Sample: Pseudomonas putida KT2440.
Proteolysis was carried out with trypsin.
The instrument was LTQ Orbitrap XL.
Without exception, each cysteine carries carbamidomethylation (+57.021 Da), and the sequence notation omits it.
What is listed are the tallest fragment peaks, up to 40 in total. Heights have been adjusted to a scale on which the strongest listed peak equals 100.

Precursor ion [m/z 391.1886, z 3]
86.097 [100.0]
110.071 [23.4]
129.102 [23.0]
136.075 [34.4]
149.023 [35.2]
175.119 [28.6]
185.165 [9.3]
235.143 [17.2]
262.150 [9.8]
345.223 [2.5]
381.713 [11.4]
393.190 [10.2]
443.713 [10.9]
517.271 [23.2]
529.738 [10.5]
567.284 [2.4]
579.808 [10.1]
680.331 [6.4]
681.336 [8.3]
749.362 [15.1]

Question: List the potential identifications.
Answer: LDGHGGELMSR (prob. 0.99)

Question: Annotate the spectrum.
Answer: 86.097 imm L/I | 110.071 imm H | 175.119 y1+ | 262.150 y2+ | 393.190 y3+ | 443.713 y8++ | 529.738 y10++ | 749.362 y7+

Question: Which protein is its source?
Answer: Protein translocase subunit SecD (secD, Q88PL5), residues 342 to 352.

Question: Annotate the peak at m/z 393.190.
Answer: Peak m/z 393.190 -> y3+: the last 3 residues (MSR), charge 1+.

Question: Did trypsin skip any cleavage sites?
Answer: There are none.

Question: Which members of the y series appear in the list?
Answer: y1, y2, y3, y7, y8 and y10.